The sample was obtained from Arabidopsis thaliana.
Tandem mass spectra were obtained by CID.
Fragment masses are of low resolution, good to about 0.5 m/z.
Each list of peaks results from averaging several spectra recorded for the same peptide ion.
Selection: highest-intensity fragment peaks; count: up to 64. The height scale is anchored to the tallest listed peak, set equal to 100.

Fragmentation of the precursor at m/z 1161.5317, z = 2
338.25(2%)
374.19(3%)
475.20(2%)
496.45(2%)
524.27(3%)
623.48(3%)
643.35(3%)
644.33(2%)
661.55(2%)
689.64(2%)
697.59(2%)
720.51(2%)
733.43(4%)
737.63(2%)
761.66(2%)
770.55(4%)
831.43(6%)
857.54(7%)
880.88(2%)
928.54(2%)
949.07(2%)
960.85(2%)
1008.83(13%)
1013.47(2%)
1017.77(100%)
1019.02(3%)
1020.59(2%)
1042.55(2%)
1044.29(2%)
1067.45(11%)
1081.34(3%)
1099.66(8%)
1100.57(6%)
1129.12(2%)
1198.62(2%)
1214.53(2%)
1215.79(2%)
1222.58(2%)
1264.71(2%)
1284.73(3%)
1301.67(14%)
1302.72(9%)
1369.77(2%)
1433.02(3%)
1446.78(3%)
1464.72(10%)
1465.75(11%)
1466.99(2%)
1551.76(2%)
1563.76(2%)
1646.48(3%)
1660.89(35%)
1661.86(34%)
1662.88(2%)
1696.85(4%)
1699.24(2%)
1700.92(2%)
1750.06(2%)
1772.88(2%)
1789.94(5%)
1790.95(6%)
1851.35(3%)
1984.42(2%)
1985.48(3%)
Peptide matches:
1. TSVPFEPVYSDGN(+0.98)ASFVADYR (prob. 0.99)
Chemical formula: C105H148N24O36; Calculated mass: 2321.0488 Da; Backbone bonds with an ion: 11 of 20; Protein match: 3-isopropylmalate dehydratase large subunit, chloroplastic (IIL1, Q94AR8); Organism: Arabidopsis thaliana
Matched peaks:
- y2+, 338.25
- y4+, 524.27
- y5+, 623.48
- b6+, 661.55
- y13++, 733.43
- y6+, 770.55
- y15++, 831.43
- y8+, 928.54
- y18++, 1017.77
- b9+, 1020.59
- y19++, 1067.45
- y11-NH3+, 1198.62
- b11+, 1222.58
- y12-H2O+, 1284.73
- y13+ or b14+, 1465.75
- y15+, 1661.86
- y15+ isotope, 1662.88
- y16-H2O+, 1772.88